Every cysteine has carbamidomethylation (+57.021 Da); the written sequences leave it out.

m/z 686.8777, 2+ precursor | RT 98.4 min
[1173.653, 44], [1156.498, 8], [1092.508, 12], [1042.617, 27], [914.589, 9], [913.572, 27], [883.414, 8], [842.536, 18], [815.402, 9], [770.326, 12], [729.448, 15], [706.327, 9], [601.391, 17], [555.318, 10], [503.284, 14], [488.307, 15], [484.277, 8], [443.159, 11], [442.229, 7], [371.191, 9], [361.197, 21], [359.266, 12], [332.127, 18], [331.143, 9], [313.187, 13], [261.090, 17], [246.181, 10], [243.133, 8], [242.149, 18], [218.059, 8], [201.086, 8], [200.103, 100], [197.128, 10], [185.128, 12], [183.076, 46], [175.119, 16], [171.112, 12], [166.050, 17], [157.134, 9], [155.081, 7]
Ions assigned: 246.181: y2 +VK; 359.266: y3 +L; 488.307: y4 +E; 601.391: y5 +I; 729.448: y6 +Q; 842.536: y7 +L; 913.572: y8 +A; 1042.617: y9 +E; 1173.653: y10 +M; 200.103: b2 +AQ; 331.143: b3 +M; 183.076: b2-NH3; 443.159: b4-NH3; 157.134: internal AL-CO; 185.128: internal AL; 201.086: internal EA; 242.149: internal LQ; 243.133: internal IE; 261.090: internal ME; 313.187: internal ALQ; 332.127: internal MEA; 371.191: internal QIE; 442.229: internal EALQ; 484.277: internal LQIE
Peptide call: AQMEALQIELVK
Probability: 99%
PTMs: none
Elemental formula: C60H105N15O19S
Theoretical neutral mass: 1371.7432 Da
Matched intensity: 73%
Bonds covered: 9 of 11
Protein: NDP-polyphosphate phosphotransferase 3 (SPO1727, Q5LSN8)

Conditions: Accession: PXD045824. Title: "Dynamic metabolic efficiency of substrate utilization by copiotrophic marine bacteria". The study's record names Alteromonas macleodii and Ruegeria pomeroyi DSS-3. Sample details: strain: DSS-3; material: cells; medium: acetate. Protease for the digest: trypsin. The measurements were made on Orbitrap Fusion.